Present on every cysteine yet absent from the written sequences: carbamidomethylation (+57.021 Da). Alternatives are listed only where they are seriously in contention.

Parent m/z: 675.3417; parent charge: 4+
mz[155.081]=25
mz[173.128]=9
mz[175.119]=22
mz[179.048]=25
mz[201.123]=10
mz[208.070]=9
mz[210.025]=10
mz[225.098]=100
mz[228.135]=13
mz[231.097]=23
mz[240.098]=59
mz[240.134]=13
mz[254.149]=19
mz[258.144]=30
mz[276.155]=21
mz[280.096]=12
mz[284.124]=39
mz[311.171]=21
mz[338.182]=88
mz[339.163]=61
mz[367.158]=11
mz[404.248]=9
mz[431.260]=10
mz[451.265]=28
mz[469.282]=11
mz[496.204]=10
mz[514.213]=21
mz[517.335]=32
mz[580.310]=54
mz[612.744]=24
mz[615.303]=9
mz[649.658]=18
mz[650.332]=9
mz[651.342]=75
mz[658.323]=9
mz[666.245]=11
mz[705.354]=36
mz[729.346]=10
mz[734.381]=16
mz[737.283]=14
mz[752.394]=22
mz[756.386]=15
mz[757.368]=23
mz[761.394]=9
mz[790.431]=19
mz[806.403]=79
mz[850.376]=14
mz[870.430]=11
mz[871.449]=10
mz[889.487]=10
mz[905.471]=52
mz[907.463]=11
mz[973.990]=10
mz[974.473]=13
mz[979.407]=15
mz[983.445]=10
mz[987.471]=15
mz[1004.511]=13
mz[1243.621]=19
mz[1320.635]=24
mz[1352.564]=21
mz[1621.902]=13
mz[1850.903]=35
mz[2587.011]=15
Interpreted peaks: 225.098 b2, 258.144 y2-H2O, 276.155 y2, 284.124 internal PGE, 338.182 b3, 404.248 y3, 451.265 b4, 514.213 internal PGETE, 517.335 y4, 580.310 b5, 649.658 y17+++, 651.342 b6, 734.381 b7-H2O, 752.394 b7, 761.394 y6, 973.990 y17++, 987.471 y8-NH3
Ranking:
  SHILEATPGETEITSKQDEDLKEK, probability 90%
PTMs: none
Molecular formula: C114H188N30O45
Monoisotopic mass: 2697.3345 Da
Matched intensity: 39%
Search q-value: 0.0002
Order taken from the database: S1-H2, P8-D18, E19-D20, E23-K24

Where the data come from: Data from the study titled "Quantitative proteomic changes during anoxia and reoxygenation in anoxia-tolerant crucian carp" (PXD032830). Experimental condition: organism: Carassius carassius. Enzymatic digestion was performed using trypsin. The measurements were made on Q Exactive.